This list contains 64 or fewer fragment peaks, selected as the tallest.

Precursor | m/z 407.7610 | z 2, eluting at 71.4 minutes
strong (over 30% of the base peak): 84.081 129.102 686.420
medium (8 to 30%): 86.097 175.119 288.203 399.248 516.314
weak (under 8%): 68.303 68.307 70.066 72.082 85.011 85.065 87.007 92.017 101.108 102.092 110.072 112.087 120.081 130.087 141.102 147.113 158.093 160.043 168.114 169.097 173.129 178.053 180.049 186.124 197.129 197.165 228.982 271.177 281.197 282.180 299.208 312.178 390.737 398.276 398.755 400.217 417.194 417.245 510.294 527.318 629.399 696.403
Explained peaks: 72.082: V immonium; 84.081: K-NH3 immonium; 86.097: L/I immonium; 101.108: a1; 112.087: R-NH3 immonium; 158.093: y1-NH3; 168.114: b2-H2O; 169.097: b2-NH3; 175.119: y1; 186.124: b2; 271.177: y2-NH3; 281.197: b3-H2O; 282.180: b3-NH3; 288.203: y2; 299.208: b3; 398.276: b4; 398.755: p-H2O 2+; 399.248: p-NH3 2+; 400.217: y3-NH3; 417.245: y3; 510.294: b5-NH3; 516.314: y4; 527.318: b5; 629.399: y5; 686.420: y6
Leading candidate: KGLVEIR
Confidence: 99%
Mods: none
Chemical formula: C36H67N11O10
Theoretical neutral mass: 813.5072 Da
Species: Staphylococcus aureus
Observed mass: 813.507 Da

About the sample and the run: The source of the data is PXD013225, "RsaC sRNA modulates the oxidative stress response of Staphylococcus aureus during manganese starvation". The analysed material came from Staphylococcus aureus. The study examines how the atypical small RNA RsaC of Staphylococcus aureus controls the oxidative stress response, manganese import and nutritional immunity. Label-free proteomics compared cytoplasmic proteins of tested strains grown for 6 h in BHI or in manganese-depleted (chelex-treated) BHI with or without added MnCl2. Sample conditions: material: cytoplasmic proteins; method: label-free nanoLC-MS/MS. Digestion was done with trypsin.